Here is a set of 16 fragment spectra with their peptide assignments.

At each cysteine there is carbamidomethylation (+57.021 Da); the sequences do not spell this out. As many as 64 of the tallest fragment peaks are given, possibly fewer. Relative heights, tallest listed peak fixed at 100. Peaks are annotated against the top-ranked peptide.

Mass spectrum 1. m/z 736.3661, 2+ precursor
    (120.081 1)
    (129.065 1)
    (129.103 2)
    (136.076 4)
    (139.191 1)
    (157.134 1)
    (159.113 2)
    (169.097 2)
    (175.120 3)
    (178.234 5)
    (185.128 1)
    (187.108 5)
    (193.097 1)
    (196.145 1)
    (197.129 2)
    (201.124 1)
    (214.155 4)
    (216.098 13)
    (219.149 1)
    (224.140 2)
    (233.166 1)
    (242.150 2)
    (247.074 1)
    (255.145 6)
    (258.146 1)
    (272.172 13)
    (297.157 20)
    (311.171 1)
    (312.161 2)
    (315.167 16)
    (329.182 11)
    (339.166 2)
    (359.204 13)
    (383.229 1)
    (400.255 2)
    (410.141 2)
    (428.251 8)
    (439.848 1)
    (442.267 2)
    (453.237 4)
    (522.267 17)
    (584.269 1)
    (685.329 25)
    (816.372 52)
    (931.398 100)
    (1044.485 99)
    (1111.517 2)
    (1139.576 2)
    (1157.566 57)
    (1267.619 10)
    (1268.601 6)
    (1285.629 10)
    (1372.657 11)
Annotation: {"175.120": "y1", "272.172": "y2", "359.204": "y3", "522.267": "y4", "685.329": "y5", "816.372": "y6", "931.398": "y7", "1044.485": "y8", "1157.566": "y9", "1285.629": "y10", "1372.657": "y11", "187.108": "b2", "315.167": "b3", "428.251": "b4", "255.145": "y2-NH3", "1267.619": "y10-H2O", "1268.601": "y10-NH3", "169.097": "b2-H2O", "297.157": "b3-H2O", "159.113": "a2", "400.255": "a4", "214.155": "internal QL-CO", "216.098": "internal SQ", "242.150": "internal QL", "247.074": "internal DM", "311.171": "internal SQL-H2O", "329.182": "internal SQL", "410.141": "internal DMY", "442.267": "internal SQLL", "136.076": "Imm-Y"}
Shortlist:
  VSQLLDMYYSPR - firm

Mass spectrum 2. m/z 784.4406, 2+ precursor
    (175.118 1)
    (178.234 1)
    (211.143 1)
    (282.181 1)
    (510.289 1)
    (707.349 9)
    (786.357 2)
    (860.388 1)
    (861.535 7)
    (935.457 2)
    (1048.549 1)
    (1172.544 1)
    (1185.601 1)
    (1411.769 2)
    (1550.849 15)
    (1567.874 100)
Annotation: {"175.118": "y1", "707.349": "y7", "935.457": "y9", "1048.549": "y10", "1185.601": "y11", "1411.769": "y13", "861.535": "b7", "1567.874": "precursor"}
Shortlist:
  RLLHIIDSGIGMSR - good

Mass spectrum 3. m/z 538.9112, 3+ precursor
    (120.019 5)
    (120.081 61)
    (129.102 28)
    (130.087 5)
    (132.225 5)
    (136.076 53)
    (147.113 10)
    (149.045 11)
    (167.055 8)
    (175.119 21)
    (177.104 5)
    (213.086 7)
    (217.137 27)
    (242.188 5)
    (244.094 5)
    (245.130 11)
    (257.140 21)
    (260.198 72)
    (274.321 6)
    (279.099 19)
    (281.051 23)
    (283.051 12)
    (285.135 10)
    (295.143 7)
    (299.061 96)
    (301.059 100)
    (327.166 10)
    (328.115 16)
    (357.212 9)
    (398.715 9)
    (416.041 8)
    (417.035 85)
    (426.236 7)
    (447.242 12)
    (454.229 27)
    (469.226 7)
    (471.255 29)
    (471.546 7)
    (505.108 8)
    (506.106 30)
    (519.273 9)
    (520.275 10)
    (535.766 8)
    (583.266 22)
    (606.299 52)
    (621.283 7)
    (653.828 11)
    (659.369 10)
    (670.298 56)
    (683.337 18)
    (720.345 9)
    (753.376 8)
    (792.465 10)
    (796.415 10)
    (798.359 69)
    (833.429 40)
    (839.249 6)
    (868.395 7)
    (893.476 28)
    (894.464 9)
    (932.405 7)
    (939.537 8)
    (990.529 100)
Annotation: {"175.119": "y1", "469.226": "y3", "583.266": "y4", "670.298": "y5", "932.405": "y7", "357.212": "b3", "471.255": "b4", "683.337": "b6", "798.359": "b7", "606.299": "y5-CH4SO", "868.395": "y7-CH4SO", "454.229": "b4-NH3", "328.115": "internal PDD", "120.081": "Imm-F"}
Shortlist:
  KVENPDDFSNM[Oxidation]FR - firm

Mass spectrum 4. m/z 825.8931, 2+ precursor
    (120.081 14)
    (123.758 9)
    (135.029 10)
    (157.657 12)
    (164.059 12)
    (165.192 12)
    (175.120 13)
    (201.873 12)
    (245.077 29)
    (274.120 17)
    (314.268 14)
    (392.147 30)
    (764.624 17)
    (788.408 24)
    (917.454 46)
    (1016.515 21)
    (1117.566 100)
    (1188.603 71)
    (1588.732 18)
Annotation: {"175.120": "y1", "788.408": "y6", "917.454": "y7", "1016.515": "y8", "1117.566": "y9", "1188.603": "y10", "245.077": "b2", "392.147": "b3", "120.081": "Imm-F"}
Shortlist:
  DEFAATVEAWNELR - firm

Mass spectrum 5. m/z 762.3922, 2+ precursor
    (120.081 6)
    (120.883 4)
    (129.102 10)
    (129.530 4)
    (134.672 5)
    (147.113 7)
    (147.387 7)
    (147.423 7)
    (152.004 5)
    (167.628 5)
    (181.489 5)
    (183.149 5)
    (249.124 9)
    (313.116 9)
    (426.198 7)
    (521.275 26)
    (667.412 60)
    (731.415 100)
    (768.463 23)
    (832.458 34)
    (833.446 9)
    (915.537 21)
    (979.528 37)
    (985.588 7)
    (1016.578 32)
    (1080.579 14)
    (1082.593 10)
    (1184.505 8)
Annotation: {"147.113": "y1", "521.275": "y4", "731.415": "y6", "832.458": "y7", "979.528": "y8", "1080.579": "y9", "129.102": "y1-H2O", "667.412": "y6-CH4SO", "768.463": "y7-CH4SO", "1016.578": "y9-CH4SO", "426.198": "b5-H2O", "249.124": "internal TF", "120.081": "Imm-F"}
Shortlist:
  LGDGTTFTPINM[Oxidation]IK - good

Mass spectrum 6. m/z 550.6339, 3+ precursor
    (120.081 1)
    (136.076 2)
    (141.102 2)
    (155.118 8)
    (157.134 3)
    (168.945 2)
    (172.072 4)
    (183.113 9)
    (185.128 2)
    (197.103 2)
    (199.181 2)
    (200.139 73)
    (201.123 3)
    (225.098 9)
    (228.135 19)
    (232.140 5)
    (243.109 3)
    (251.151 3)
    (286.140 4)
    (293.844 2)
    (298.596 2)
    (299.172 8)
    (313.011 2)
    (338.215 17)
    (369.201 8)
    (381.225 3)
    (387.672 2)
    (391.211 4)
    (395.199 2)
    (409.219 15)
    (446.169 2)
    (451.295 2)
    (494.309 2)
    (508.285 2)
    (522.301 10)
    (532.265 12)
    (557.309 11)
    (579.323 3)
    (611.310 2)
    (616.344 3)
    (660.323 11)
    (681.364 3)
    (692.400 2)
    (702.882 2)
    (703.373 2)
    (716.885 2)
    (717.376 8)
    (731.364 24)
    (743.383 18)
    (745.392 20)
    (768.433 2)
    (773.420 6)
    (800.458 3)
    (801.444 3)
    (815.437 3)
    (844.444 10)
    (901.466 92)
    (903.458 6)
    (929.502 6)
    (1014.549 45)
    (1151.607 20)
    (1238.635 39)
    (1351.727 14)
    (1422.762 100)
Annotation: {"232.140": "y2", "369.201": "y3", "532.265": "y4", "660.323": "y5", "731.364": "y6", "844.444": "y7", "901.466": "y8", "1014.549": "y9", "1151.607": "y10", "1238.635": "y11", "1351.727": "y12", "1422.762": "y13", "768.433": "y14(2+)", "228.135": "b2", "299.172": "b3", "611.310": "y11-NH3(2+)", "702.882": "y13-H2O(2+)", "703.373": "y13-NH3(2+)", "200.139": "a2", "157.134": "internal IA-CO", "183.113": "internal IS-H2O", "185.128": "internal IA", "197.103": "internal SH-CO", "201.123": "internal IS", "225.098": "internal SH", "251.151": "internal HI", "409.219": "internal AISH", "136.076": "Imm-Y"}
Shortlist:
  NIAISHIGLAQYHGR - firm

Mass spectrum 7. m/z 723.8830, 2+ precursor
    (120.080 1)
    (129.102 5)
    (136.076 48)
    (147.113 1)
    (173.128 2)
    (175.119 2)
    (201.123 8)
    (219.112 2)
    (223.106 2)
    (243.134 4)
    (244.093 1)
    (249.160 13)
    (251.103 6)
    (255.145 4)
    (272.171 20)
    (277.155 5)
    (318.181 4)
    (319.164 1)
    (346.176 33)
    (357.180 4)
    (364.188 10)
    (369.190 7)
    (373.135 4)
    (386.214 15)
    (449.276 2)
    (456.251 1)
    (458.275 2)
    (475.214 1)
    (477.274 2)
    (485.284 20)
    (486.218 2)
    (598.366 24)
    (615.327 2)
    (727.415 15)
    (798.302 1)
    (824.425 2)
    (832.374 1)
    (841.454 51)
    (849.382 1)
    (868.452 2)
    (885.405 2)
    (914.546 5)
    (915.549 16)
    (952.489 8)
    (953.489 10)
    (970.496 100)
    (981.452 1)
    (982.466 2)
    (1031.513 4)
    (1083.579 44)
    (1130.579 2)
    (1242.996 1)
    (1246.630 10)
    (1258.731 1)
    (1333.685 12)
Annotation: {"175.119": "y1", "272.171": "y2", "386.214": "y3", "485.284": "y4", "598.366": "y5", "727.415": "y6", "841.454": "y7", "970.496": "y8", "1083.579": "y9", "1246.630": "y10", "1333.685": "y11", "201.123": "b2", "364.188": "b3", "477.274": "b4", "255.145": "y2-NH3", "369.190": "y3-NH3", "824.425": "y7-NH3", "952.489": "y8-H2O", "346.176": "b3-H2O", "832.374": "b7-NH3", "173.128": "a2", "449.276": "a4", "223.106": "internal SY-CO", "243.134": "internal IE", "244.093": "internal EN", "249.160": "internal YI-CO", "251.103": "internal SY", "277.155": "internal YI", "357.180": "internal IEN", "373.135": "internal ENE", "486.218": "internal IENE", "136.076": "Imm-Y", "953.489": "y8-H2O 13C"}
Shortlist:
  LSYIENEIVNPR - firm

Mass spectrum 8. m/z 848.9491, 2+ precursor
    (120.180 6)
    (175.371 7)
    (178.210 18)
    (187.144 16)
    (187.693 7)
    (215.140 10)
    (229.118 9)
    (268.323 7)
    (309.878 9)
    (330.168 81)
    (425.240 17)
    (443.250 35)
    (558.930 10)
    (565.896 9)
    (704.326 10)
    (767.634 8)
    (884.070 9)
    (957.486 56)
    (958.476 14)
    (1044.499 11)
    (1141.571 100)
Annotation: {"704.326": "y6", "957.486": "y9", "1044.499": "y10", "1141.571": "y11", "215.140": "b2", "330.168": "b3", "443.250": "b4", "425.240": "b4-H2O", "187.144": "a2", "229.118": "internal ID"}
Shortlist:
  TIDLLPSPGVGNEWAK - good

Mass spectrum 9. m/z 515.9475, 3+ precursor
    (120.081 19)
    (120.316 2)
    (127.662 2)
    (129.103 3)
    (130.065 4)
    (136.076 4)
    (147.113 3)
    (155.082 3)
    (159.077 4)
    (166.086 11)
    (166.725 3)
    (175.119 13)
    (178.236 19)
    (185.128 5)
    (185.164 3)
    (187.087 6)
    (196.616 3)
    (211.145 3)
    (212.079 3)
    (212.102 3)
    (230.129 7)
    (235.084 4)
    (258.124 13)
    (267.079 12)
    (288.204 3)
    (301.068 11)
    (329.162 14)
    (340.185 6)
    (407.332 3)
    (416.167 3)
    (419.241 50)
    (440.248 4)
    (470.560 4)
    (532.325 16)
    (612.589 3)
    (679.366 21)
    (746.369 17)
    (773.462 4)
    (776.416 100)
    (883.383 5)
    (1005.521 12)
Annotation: {"175.119": "y1", "679.366": "y6", "340.185": "y6(2+)", "776.416": "y7", "1005.521": "y10", "258.124": "b2", "329.162": "b3", "230.129": "a2", "159.077": "internal SA", "185.128": "internal AL"}
Shortlist:
  AWALVSAAPPAHAQR - good

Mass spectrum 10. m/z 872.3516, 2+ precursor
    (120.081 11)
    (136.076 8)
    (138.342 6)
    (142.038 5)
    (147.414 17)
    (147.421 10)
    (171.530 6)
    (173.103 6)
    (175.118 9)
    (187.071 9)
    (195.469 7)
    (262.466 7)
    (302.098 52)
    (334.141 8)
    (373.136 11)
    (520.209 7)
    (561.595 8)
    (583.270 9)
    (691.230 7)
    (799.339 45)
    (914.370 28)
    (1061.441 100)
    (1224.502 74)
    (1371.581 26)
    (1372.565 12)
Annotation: {"175.118": "y1", "583.270": "y4", "799.339": "y6", "914.370": "y7", "1061.441": "y8", "1224.502": "y9", "1371.581": "y10", "187.071": "b2", "302.098": "b3", "373.136": "b4", "520.209": "b5", "334.141": "internal DAF", "120.081": "Imm-F", "136.076": "Imm-Y"}
Shortlist:
  ADDAFYFDSEFTCR - firm

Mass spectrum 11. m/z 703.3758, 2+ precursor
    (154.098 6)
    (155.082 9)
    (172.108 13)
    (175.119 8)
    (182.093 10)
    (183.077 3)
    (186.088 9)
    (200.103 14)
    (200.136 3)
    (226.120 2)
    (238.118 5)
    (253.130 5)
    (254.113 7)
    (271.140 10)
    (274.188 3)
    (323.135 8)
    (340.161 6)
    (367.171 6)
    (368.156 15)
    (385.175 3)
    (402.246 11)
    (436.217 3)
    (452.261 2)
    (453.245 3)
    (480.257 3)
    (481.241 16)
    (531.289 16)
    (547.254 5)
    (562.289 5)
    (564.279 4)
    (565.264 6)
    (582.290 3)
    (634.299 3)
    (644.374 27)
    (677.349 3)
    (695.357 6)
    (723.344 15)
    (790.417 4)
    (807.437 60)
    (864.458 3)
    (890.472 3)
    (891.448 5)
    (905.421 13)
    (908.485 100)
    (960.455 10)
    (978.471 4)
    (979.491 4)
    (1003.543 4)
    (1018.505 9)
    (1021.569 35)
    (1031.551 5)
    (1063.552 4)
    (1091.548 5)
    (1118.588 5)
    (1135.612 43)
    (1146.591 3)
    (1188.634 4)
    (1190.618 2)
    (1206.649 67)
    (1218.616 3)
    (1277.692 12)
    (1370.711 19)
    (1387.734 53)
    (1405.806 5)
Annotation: {"175.119": "y1", "274.188": "y2", "402.246": "y3", "531.289": "y4", "644.374": "y5", "807.437": "y6", "908.485": "y7", "1021.569": "y8", "1135.612": "y9", "1206.649": "y10", "1277.692": "y11", "200.103": "b2", "271.140": "b3", "790.417": "y6-NH3", "890.472": "y7-H2O", "1118.588": "y9-NH3", "1188.634": "y10-H2O", "182.093": "b2-H2O", "183.077": "b2-NH3", "253.130": "b3-H2O", "254.113": "b3-NH3", "367.171": "b4-H2O", "368.156": "b4-NH3", "480.257": "b5-H2O", "481.241": "b5-NH3", "582.290": "b6-NH3", "172.108": "a2", "186.088": "internal AN"}
Shortlist:
  QAANLTYLEQVR - firm

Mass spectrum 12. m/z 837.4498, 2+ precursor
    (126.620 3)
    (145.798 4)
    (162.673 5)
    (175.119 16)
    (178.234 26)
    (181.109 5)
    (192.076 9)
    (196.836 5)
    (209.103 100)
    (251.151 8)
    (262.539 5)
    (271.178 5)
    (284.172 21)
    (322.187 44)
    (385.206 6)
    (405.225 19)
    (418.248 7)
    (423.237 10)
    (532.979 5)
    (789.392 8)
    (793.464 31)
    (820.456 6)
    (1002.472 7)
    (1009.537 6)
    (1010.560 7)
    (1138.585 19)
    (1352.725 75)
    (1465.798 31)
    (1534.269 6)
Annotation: {"284.172": "y2", "1009.537": "y8", "1138.585": "y9", "1352.725": "y11", "1465.798": "y12", "209.103": "b2", "322.187": "b3", "423.237": "b4", "405.225": "b4-H2O", "181.109": "a2", "251.151": "internal HI"}
Shortlist:
  AHITLEDQIQQIHK - good

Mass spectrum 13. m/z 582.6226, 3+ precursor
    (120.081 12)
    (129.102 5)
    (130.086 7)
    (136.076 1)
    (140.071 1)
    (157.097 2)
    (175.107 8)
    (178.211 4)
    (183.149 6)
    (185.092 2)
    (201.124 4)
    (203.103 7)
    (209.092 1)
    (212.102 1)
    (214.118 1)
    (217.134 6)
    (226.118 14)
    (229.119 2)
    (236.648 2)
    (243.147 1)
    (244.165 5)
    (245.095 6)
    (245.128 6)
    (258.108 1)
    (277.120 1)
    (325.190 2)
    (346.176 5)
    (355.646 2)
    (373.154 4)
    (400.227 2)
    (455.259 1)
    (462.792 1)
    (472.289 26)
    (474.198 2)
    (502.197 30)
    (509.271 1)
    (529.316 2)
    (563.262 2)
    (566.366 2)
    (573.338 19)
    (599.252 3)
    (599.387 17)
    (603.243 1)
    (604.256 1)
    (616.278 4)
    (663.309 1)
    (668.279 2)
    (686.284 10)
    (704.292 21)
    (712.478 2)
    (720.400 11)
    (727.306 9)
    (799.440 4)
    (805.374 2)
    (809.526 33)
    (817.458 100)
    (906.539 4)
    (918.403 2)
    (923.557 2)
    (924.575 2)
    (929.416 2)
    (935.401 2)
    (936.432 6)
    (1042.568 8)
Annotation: {"472.289": "y4", "236.648": "y4(2+)", "573.338": "y5", "720.400": "y6", "817.458": "y7", "1042.568": "y9", "203.103": "b2", "704.292": "b6", "455.259": "y4-NH3", "799.440": "y7-H2O", "400.227": "y7-H2O(2+)", "185.092": "b2-H2O", "686.284": "b6-H2O", "175.107": "a2", "201.124": "internal IS", "217.134": "internal PF-CO", "226.118": "internal PQ", "245.095": "internal PM[Oxidation]", "245.128": "internal PF", "258.108": "internal QE", "346.176": "internal PFT", "373.154": "internal PM[Oxidation]Q", "502.197": "internal PM[Oxidation]QE", "599.252": "internal PM[Oxidation]QEP", "727.306": "internal PM[Oxidation]QEPQ", "120.081": "Imm-F"}
Shortlist:
  TTPM[Oxidation]QEPQPFTPISR - good

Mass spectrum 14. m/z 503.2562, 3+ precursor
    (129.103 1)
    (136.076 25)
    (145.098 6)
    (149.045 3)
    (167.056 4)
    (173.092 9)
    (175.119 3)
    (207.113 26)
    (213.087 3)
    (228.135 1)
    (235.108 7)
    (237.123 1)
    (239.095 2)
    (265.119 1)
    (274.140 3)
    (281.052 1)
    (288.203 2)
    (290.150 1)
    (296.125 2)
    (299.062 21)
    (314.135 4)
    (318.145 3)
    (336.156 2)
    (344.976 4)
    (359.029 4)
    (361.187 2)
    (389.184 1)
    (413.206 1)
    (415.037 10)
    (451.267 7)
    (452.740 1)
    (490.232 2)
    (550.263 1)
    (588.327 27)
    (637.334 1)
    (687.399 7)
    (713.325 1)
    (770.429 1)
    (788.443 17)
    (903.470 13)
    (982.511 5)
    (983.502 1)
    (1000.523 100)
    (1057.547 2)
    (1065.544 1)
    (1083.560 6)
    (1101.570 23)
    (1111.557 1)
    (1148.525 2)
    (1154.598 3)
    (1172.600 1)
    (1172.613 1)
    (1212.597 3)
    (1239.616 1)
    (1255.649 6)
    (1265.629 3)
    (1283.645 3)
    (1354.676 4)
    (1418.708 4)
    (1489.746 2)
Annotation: {"175.119": "y1", "288.203": "y2", "451.267": "y3", "588.327": "y4", "687.399": "y5", "788.443": "y6", "903.470": "y7", "1000.523": "y8", "1101.570": "y9", "1172.600": "y10", "637.334": "y11(2+)", "235.108": "b2", "336.156": "b3", "770.429": "y6-H2O", "982.511": "y8-H2O", "983.502": "y8-NH3", "1083.560": "y9-H2O", "1154.598": "y10-H2O", "1255.649": "y11-H2O", "1418.708": "y12-H2O", "318.145": "b3-H2O", "389.184": "b4-H2O", "490.232": "b5-H2O", "207.113": "a2", "145.098": "internal TA-CO", "173.092": "internal TA", "213.087": "internal PD", "237.123": "internal YT-CO", "265.119": "internal YT", "274.140": "internal TAT", "296.125": "internal TPD-H2O", "314.135": "internal TPD", "413.206": "internal PDTV", "550.263": "internal PDTVH", "713.325": "internal PDTVHY", "136.076": "Imm-Y"}
Shortlist:
  AYTATPDTVHYLR - firm

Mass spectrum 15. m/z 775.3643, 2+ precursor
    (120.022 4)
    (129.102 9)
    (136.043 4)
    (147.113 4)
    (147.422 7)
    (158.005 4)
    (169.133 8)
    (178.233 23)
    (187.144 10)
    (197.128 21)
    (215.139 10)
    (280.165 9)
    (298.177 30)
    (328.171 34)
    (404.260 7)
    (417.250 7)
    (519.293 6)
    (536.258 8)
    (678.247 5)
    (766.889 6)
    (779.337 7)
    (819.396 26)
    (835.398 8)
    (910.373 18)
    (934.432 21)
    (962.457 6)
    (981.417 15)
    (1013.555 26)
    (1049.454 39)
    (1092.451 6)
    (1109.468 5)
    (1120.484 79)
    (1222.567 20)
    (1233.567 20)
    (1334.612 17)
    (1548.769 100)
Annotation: {"147.113": "y1", "417.250": "y4", "779.337": "y7", "910.373": "y8", "981.417": "y9", "1109.468": "y10", "1222.567": "y11", "328.171": "b3", "129.102": "y1-H2O", "1092.451": "y10-NH3"}
Shortlist:
  MPVIQAMSCDGVNK - firm

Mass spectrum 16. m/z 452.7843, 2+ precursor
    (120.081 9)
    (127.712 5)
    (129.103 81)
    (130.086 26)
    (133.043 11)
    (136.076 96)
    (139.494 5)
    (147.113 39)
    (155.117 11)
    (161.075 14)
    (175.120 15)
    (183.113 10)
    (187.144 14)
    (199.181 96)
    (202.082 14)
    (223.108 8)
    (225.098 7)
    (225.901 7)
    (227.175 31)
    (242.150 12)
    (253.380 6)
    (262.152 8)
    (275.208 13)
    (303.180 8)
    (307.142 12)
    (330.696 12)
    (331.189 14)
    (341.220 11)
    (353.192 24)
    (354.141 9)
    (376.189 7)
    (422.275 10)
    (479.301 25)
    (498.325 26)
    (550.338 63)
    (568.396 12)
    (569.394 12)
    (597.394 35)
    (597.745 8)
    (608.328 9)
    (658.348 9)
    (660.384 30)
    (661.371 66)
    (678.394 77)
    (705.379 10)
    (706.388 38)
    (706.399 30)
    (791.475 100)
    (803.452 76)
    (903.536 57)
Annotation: {"147.113": "y1", "275.208": "y2", "422.275": "y3", "479.301": "y4", "550.338": "y5", "678.394": "y6", "791.475": "y7", "227.175": "b2", "129.103": "y1-H2O", "130.086": "y1-NH3", "661.371": "y6-NH3", "331.189": "y6-NH3(2+)", "199.181": "a2", "242.150": "internal LQ", "120.081": "Imm-F"}
Shortlist:
  ILQAGFKK - firm

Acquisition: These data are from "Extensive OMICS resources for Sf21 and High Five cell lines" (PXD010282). Species in the dataset: Spodoptera frugiperda and Trichoplusia ni. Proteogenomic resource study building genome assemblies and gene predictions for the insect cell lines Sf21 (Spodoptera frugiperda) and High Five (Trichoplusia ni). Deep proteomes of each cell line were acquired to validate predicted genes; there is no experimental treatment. The peptides result from digestion with trypsin. The software merged each recognised isotope cluster into one peak at charge 1.